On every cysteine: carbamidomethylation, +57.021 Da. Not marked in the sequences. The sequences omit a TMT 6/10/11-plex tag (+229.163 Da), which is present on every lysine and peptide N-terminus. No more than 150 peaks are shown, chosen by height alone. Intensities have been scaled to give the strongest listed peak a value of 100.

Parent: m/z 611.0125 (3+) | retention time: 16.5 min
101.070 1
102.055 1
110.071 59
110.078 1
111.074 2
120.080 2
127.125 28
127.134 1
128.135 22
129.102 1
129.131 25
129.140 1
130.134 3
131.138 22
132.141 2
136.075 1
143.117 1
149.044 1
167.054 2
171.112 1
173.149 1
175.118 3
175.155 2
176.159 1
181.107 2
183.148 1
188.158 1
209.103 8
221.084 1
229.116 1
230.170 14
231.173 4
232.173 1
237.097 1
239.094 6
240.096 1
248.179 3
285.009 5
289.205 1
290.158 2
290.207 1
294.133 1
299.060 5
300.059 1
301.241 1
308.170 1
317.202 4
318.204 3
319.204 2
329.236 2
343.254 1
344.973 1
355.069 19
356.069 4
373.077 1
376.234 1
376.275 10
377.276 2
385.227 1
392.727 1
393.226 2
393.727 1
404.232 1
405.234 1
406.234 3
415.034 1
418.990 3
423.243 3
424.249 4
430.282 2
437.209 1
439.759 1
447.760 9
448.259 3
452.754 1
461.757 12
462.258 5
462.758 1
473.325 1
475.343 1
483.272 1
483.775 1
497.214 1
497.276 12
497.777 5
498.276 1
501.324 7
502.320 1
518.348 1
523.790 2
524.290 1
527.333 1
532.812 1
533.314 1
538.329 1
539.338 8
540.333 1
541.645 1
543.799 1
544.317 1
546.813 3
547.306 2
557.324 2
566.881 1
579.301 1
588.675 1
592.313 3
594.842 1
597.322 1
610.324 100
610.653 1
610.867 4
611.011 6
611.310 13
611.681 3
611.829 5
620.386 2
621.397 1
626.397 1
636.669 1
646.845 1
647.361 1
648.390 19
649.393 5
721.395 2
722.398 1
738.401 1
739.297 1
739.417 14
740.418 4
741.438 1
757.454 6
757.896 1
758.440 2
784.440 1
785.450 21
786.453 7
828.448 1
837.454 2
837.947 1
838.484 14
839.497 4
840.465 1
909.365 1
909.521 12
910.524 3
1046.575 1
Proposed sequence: VTAFHHAVEAYK
Reliability: very high
Close rivals: none found
PTMs: only the fixed ones
Chemical formula: C80[13C]8H133N19[15N]2O21
Calculated mass: 1830.0194 Da
Mass error: -2.0 ppm
Cleavages seen: 10 of 11
Measured neutral mass: 1830.016 Da
Residues whose order the peaks leave open: E9-A10
Marked peaks: 110.071 -> immonium H, 127.125 -> tag reporter, 129.131 -> tag reporter, 128.135 -> tag reporter, 131.138 -> tag reporter, 785.450 -> b5, 648.390 -> b4, 230.170 -> intact tag, 739.417 -> y4, 838.484 -> y5, 497.276 -> b7²⁺, 461.757 -> b6²⁺, 909.521 -> y6, 376.275 -> y1, 209.103 -> internal HA, 539.338 -> y2, 786.453 -> b5 13C, 501.324 -> b3, 757.454 -> a5, 611.011 -> p³⁺, 462.258 -> b6²⁺ 13C, 497.777 -> b7²⁺ 13C, 649.393 -> b4 13C, 740.418 -> y4 13C, 231.173 -> intact tag 13C, 546.813 -> b8²⁺, 910.524 -> y6 13C, 130.134 -> tag reporter, 592.313 -> y8²⁺, 393.226 -> b5²⁺, 181.107 -> internal HA-CO, 329.236 -> b1, 430.282 -> b2, 132.141 -> tag reporter 13C, 120.080 -> immonium F, 111.074 -> immonium H 13C, 523.790 -> y7²⁺, 377.276 -> y1 13C, 721.395 -> y4-H2O, 136.075 -> immonium Y, 129.140 -> tag reporter, 462.758 -> b6²⁺ 13C2, 171.112 -> internal AV, 393.727 -> b5²⁺ 13C, 301.241 -> a1, 127.134 -> tag reporter, 646.845 -> b10²⁺, 1046.575 -> y7, 308.170 -> internal HAV, 524.290 -> y7²⁺ 13C, 473.325 -> a3, 143.117 -> internal AV-CO, 722.398 -> y4-H2O 13C, 498.276 -> b7²⁺ 13C2, 229.116 -> internal VE, 452.754 -> b6-H2O²⁺, 102.055 -> immonium E

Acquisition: Species sampled: Qipengyuania flava. Experimental condition: strain: 21-3; genome: CP032228; material: cells; genotype: wild type; medium: 2216E marine broth in artificial seawater. Cleavage enzyme: trypsin. Acquisition details: instrument Q Exactive Plus, fragmentation HCD.